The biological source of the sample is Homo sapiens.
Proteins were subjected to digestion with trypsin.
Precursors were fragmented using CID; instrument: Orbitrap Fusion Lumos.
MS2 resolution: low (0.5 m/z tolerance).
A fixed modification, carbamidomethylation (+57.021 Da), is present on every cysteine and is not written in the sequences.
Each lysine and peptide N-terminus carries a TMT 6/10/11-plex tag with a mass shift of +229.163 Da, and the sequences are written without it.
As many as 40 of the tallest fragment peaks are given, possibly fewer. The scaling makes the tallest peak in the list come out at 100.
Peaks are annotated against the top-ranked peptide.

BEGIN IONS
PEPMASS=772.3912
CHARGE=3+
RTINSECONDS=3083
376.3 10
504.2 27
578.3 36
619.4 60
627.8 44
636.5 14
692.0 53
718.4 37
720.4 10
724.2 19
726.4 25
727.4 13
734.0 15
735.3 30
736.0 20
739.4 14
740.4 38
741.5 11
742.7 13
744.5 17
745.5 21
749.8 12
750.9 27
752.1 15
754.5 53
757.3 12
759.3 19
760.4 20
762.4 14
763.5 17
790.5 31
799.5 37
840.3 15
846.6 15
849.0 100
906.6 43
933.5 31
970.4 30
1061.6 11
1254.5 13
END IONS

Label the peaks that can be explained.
[(376.3, "y1"), (504.2, "y2"), (619.4, "y3"), (718.4, "y4"), (846.6, "y5"), (933.5, "y6"), (1061.6, "y7"), (578.3, "b7++"), (1254.5, "b8"), (627.8, "b8++"), (692.0, "b9++"), (735.3, "b10++"), (799.5, "b11++"), (849.0, "b12++"), (906.6, "b13++"), (970.4, "b14++"), (636.5, "y9-H2O++"), (726.4, "b10-H2O++"), (790.5, "b11-H2O++")]

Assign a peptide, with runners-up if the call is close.
1. HGQQWCEVQSQVDQK | 99%